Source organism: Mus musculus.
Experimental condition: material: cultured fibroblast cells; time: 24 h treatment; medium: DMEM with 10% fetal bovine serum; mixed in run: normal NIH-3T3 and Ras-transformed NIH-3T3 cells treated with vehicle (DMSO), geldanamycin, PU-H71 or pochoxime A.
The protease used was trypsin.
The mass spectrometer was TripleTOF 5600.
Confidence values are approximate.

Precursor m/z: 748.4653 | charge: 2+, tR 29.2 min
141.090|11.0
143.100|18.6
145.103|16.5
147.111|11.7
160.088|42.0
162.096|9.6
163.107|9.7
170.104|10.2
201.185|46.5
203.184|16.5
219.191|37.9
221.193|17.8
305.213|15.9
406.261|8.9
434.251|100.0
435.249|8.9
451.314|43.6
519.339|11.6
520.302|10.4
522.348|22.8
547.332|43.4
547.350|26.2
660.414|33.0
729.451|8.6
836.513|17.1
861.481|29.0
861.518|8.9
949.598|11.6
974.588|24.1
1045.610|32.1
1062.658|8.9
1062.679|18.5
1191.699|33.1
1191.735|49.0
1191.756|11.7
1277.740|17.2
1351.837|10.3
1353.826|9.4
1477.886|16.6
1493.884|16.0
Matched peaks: 451.31 -> y1 +K[iTRAQ8plex] | 522.35 -> y2 +A | 836.51 -> y5 +SNL | 949.60 -> y6 +I | 1062.68 -> y7 +I | 434.25 -> b1 +[iTRAQ8plex]-E | 547.33 -> b2 +I | 660.41 -> b3 +I | 861.48 -> b5 +SN | 974.59 -> b6 +L | 1045.61 -> b7 +A | 729.45 -> b4-H2O | 406.26 -> a1 | 519.34 -> a2
Likeliest peptide: [iTRAQ8plex]-EIISNLAK[iTRAQ8plex] - 0.99
Mods: an iTRAQ 8-plex tag on the N-terminus and an iTRAQ 8-plex tag on K8; Elemental formula: C53[13C]14H118N16[15N]2O19; Theoretical neutral mass: 1494.9231 Da; Mass error: -4.7 ppm; Share of listed intensity explained: 45%; Precursor neutral mass: 1494.916 Da; Residues the ladder does not order: S4-N5